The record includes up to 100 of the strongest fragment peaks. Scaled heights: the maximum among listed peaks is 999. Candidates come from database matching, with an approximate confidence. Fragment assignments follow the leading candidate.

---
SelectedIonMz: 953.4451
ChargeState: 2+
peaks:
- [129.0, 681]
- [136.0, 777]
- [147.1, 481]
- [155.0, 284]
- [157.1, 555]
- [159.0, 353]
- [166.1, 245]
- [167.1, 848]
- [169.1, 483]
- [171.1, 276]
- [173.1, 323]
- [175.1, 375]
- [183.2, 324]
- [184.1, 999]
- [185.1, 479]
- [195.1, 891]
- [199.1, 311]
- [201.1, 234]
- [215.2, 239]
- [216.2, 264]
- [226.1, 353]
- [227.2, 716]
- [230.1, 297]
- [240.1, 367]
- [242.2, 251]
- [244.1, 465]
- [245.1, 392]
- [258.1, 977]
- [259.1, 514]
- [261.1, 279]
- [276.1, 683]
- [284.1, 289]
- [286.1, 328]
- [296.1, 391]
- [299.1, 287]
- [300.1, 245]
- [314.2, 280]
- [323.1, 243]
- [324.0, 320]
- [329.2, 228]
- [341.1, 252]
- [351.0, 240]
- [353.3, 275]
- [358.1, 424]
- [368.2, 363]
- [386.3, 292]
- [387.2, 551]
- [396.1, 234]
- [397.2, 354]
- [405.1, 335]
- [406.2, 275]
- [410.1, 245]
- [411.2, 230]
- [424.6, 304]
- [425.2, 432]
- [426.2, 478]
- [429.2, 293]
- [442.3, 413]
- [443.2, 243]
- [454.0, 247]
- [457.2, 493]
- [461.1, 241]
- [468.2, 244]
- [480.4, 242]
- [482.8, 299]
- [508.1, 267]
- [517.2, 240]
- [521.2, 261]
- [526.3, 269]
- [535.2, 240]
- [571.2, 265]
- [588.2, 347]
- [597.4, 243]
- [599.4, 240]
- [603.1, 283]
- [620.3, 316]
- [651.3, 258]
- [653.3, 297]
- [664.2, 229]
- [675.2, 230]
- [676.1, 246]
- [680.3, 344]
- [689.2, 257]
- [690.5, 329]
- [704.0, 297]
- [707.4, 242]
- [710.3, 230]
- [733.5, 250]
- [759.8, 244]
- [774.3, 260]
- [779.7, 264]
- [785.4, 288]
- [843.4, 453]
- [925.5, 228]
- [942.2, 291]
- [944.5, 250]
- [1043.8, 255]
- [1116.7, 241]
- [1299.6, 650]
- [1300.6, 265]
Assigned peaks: 147.1 y1 +K | 517.2 y4 +IQE | 680.3 y5 +Y | 843.4 y6 +Y | 1299.6 y10 | 129.0 y1-H2O | 925.5 y7-NH3 | 258.1 b2-H2O | 442.3 b4-H2O | 276.1 b2 or y2 | 944.5 precursor-H2O++ | 136.0 imm Y | 1300.6 y10 iso1
Leading candidate: QM(ox)PSFPEMVYYIQEK
Certainty: moderate
Could also be: QMPSFPEM(ox)VYYIQEK (very low)
The peaks do not settle the modification site.
Species: Mus musculus; Observed mass: 1904.876 Da

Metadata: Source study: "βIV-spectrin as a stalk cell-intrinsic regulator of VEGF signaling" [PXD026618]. organism=Mus musculus. The study asks how the cytoskeletal protein betaIV-spectrin regulates sprouting angiogenesis and VEGF receptor 2 signaling. Proteomes and phosphoproteomes of control and betaIV-spectrin knockdown (shRNA) mouse embryonic endothelial cells were compared by label-free LC-MS/MS. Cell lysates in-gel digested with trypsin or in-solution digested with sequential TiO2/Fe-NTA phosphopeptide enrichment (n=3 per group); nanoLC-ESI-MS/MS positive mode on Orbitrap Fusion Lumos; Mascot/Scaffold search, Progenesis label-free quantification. Sample details: material: endothelial cells. Acquisition was done on Orbitrap Fusion Lumos. Fragments were measured at unit resolution, so match them within 0.5 m/z.